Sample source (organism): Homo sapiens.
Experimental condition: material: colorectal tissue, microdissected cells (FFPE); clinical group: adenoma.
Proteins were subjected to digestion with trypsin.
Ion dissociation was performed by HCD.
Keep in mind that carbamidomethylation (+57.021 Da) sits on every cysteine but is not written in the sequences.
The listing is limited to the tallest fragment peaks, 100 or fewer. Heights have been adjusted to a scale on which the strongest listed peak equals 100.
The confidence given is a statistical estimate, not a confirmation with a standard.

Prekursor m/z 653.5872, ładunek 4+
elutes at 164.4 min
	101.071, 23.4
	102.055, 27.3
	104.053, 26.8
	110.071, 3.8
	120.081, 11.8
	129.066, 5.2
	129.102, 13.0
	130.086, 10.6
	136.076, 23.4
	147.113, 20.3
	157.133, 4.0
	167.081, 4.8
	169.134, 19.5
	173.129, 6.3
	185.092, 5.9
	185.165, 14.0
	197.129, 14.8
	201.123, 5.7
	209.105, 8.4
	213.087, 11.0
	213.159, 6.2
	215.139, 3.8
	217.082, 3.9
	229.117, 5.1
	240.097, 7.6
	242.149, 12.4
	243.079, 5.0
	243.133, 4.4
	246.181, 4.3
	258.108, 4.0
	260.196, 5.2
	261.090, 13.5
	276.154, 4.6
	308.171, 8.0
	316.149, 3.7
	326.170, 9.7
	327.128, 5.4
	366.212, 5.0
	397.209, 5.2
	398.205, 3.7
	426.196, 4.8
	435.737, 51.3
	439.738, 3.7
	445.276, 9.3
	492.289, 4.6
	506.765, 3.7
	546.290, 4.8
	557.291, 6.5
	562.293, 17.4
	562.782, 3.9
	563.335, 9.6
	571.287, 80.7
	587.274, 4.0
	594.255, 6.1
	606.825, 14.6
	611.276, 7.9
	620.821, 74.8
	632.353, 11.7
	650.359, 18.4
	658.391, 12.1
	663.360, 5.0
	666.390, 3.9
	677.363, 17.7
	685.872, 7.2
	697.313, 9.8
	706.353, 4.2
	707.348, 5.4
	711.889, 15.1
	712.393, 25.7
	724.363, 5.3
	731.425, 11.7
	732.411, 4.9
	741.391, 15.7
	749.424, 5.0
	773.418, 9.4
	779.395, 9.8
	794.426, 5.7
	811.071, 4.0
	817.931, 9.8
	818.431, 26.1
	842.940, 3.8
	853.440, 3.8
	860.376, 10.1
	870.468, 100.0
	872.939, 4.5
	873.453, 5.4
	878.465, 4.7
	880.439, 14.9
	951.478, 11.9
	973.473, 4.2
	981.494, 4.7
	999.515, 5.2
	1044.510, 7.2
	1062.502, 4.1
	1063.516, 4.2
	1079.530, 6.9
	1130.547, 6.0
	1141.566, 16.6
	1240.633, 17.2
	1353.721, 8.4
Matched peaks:
y1+ +K: 147.113
y2+ +L: 260.196
y4+ +NA: 445.276
y6+ +NV: 658.391
y7+ +D: 773.418
y8+ +P: 870.468
y8++: 435.737
y9+ +E: 999.515
y10+ +M: 1130.547
y17++: 973.473
b2+ +PV: 197.129
b3+ +E: 326.170
b4+ +A: 397.209
b6+ +IR: 666.390
b9++ +VCS: 506.765
b10+ +E: 1141.566
b10++: 571.287
b11+ +V: 1240.633
b11++: 620.821
b12+ +L: 1353.721
b12++: 677.363
b13++ +Q: 741.391
y1-H2O+: 129.102
y1-NH3+: 130.086
y8-NH3+: 853.440
y9-H2O+: 981.494
a2+: 169.134
int. PD-CO: 185.092
int. VL-CO: 185.165
int. VE-CO: 201.123
int. PD: 213.087
int. VL: 213.159
int. SE: 217.082
int. VE: 229.117
int. LQ: 242.149
int. ME-H2O: 243.079
int. ME: 261.090
int. SEV: 316.149
int. PDN: 327.128
int. PDNV: 426.196
int. PDNVNA: 611.276
immonium Q: 101.071
immonium E: 102.055
immonium M: 104.053
Likeliest peptide: PVEAIRVCSEVLQMEPDNVNALK
Chance of being right: 99%
Other candidates: none in contention
PTMs: only the fixed ones; Theoretical neutral mass: 2610.3146 Da; Mass error: +2.0 ppm; Bond coverage: 16 of 22; Observed mass: 2610.320 Da